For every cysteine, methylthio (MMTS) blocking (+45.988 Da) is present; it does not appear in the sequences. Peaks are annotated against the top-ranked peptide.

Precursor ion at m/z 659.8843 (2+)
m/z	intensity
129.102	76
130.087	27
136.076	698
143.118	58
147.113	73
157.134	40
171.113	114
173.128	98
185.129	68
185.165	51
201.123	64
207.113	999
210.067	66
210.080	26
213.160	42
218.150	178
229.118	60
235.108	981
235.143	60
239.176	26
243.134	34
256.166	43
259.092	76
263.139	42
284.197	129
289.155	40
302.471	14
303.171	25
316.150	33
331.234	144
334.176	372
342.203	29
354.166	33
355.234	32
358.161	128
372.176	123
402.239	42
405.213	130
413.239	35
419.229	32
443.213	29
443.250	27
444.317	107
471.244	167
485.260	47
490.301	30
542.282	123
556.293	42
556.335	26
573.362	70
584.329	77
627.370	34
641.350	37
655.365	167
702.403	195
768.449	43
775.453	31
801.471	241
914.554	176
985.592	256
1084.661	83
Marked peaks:
y(1)+ +K: 147.11
y(2)+ +A: 218.15
y(3)+ +I: 331.23
y(4)+ +L: 444.32
y(5)+ +E: 573.36
y(6)+ +E: 702.40
y(7)+ +V: 801.47
y(8)+ +L: 914.55
y(9)+ +A: 985.59
y(10)+ +V: 1084.66
b(2)+ +AY: 235.11
b(3)+ +V: 334.18
b(4)+ +A: 405.21
y(1)-H2O+: 129.10
y(1)-NH3+: 130.09
y(2)-NH3+: 201.12
y(5)-NH3+: 556.34
a(2)+: 207.11
internal-VA-CO: 143.12
internal-AL-CO: 157.13
internal-VA: 171.11
internal-AL: 185.13
internal-LV-CO: 185.17
internal-LV: 213.16
internal-VE: 229.12
internal-YV-CO: 235.14
internal-EL: 243.13
internal-EE: 259.09
internal-YV: 263.14
internal-VAL: 284.20
internal-LVE: 342.20
internal-EEL-H2O: 354.17
internal-VEE: 358.16
internal-EEL: 372.18
internal-ALVE: 413.24
internal-LVEE: 471.24
internal-EELI: 485.26
imm. Y: 136.08
Assignment: AYVALVEELIAK
Estimated confidence: 99%
Mods: none; Theoretical neutral mass: 1317.7544 Da; Error: -0.3 ppm; Intensity explained: 85%; Bond coverage: 10 of 11; From protein: Acyl-CoA-binding protein homolog 1 (acbp-1, O01805); Residues: 72-83

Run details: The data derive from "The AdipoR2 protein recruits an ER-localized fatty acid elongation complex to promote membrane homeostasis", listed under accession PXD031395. The study covers Caenorhabditis elegans and Homo sapiens. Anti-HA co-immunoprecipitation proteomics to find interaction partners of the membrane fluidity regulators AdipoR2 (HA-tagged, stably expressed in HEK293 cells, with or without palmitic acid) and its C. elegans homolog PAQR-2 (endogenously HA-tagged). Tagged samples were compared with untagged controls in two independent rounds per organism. Anti-HA immunoprecipitation, glycine elution; FASP (worms) or S-Trap (HEK293) trypsin digestion, C18 desalting; nanoLC C18 reversed-phase, data-dependent acquisition on Q Exactive HF (HCD) or Orbitrap Fusion (CID, ion trap); Proteome Discoverer/Mascot search. Sample details: material: whole worms; genotype: HA::PAQR-2 (endogenous tag); extract: anti-HA immunoprecipitate; method: Q Exactive HF, HCD. Digestion protease: trypsin. Fragmented using HCD.